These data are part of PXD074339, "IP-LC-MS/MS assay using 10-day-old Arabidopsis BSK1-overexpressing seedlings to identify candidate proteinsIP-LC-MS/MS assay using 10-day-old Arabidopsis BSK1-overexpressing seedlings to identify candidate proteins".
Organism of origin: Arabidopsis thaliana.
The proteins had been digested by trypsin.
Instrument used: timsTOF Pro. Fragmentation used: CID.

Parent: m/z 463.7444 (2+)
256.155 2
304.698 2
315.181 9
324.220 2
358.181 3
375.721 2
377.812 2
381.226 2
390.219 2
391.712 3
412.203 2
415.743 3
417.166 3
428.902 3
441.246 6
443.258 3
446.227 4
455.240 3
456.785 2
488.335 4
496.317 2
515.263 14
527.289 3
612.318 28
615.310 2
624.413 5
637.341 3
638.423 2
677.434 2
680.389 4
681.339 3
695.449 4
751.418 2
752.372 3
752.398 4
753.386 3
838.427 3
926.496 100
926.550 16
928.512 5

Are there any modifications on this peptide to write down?
The answer is no.

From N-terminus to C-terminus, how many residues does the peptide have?
Residue count: 8.

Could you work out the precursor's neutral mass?
Multiplying (m/z − 1.00728) by 2 gives a neutral mass of 925.474 Da.

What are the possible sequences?
ASRPPQDR (prob. 95%)

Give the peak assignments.
315.181 b3; 455.240 precursor-NH3(2+); 515.263 y4; 612.318 y5; 637.341 b6; 752.372 b7; 838.427 y7-NH3; 926.496 precursor

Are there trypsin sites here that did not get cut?
Count: 0.